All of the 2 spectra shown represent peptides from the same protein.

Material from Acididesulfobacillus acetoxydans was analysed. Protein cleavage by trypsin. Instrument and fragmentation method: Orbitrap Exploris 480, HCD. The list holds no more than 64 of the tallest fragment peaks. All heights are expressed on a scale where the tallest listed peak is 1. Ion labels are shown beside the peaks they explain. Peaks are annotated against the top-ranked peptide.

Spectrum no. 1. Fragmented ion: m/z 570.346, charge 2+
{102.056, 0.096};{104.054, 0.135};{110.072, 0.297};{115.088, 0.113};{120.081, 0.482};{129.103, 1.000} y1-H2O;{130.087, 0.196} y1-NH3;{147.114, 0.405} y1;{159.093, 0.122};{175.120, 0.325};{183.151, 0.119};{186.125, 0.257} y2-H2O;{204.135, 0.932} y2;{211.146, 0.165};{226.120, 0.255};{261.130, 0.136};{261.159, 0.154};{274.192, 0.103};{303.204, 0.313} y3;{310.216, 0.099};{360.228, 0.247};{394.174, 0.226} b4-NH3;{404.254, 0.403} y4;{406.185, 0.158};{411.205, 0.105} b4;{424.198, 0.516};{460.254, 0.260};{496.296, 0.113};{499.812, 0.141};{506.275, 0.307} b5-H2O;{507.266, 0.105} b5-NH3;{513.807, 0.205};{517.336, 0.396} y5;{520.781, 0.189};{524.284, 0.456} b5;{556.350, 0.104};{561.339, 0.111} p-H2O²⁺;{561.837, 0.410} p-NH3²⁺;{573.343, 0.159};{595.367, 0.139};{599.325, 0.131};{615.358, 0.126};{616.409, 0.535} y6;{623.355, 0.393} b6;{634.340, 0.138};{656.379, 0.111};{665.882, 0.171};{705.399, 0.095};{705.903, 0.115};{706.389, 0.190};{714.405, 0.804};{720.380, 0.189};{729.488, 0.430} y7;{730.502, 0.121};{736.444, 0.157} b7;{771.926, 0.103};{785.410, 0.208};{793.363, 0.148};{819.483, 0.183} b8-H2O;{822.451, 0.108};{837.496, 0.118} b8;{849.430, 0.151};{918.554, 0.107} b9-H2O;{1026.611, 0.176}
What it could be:
1. [Gln->pyro-Glu]-QGNKLVLTVGK (prob. 99%)

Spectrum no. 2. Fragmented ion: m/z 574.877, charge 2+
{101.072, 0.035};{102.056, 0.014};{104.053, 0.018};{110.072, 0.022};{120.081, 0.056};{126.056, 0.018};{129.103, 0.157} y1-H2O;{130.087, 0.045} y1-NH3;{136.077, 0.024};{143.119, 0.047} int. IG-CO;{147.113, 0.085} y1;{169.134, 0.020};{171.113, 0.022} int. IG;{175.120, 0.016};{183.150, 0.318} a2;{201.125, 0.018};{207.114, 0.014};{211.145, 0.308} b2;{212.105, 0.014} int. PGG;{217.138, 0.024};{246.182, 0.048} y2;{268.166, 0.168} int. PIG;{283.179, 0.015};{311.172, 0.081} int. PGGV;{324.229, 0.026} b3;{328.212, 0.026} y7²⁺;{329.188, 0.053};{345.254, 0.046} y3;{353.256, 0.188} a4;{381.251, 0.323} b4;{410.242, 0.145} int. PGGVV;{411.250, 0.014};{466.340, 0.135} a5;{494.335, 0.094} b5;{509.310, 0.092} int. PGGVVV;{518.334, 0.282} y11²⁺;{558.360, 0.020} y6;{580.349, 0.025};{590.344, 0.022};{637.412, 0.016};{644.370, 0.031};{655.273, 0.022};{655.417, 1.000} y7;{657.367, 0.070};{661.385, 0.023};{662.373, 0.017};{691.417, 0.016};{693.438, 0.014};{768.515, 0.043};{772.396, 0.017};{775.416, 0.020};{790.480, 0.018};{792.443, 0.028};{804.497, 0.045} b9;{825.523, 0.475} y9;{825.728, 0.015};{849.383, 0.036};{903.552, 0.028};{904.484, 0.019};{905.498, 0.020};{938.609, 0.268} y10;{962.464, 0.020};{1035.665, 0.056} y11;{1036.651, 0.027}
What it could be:
1. LPIGIPGGVVVK (prob. 99%)

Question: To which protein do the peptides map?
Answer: Large ribosomal subunit protein uL6 (rplF, A0A8S0XAN4).

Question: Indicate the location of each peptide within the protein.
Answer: LPIGIPGGVVVK (7-18), QGNKLVLTVGK (99-109).

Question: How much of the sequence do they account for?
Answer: Sequence coverage is 12% (23 of 184 residues).